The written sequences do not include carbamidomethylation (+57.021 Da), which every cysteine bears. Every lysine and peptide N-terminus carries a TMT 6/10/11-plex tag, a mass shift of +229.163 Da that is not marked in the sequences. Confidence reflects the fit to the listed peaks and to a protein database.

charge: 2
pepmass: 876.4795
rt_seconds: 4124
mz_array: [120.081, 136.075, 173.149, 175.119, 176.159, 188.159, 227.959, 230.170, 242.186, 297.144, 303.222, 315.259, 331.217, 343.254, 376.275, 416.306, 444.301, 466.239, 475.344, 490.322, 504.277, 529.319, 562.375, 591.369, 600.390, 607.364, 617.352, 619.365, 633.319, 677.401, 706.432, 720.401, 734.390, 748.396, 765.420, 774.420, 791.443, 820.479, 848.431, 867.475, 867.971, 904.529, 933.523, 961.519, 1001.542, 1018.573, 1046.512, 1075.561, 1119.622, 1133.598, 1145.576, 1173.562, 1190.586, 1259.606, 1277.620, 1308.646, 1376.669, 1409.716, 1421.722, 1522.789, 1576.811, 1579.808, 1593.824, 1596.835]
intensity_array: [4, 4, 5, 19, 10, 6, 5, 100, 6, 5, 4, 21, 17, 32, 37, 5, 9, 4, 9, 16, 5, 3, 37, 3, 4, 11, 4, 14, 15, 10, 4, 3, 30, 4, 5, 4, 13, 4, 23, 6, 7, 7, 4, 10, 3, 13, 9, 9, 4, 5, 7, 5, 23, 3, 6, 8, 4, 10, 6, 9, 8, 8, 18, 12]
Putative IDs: {"LFEDNLNDSVK": "firm, 99%"}
Modifications: only the fixed ones; Chemical formula: C72[13C]8H128N16[15N]2O25; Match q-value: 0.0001; Species: Drosophila melanogaster; Neutral mass: 1750.944 Da; Order not shown by the fragments: none
Explained peaks:
120.081: imm(F)
230.170: intact tag
315.259: a1
343.254: b1
376.275: y1
475.344: y2
490.322: b2
562.375: y3
591.369: a3
619.365: b3
677.401: y4
734.390: b4
774.420: y5-NH3
791.443: y5
848.431: b5
867.475: p-H2O^2+
867.971: p-NH3^2+
904.529: y6
933.523: a6
961.519: b6
1001.542: y7-NH3
1018.573: y7
1075.561: b7
1133.598: y8
1173.562: b8-NH3
1190.586: b8
1259.606: b9-H2O
1277.620: b9
1409.716: y10

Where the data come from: Sample from Drosophila melanogaster. Recorded for this sample: material: embryos; time: 18-24 h after egg laying; extract: anti-HA immunoprecipitation; mixed conditions: BRWD3-HA IP and Oregon-R control IP, 3 replicates each. Proteolysis: trypsin. Mass spectrometer Orbitrap Fusion, fragmentation HCD.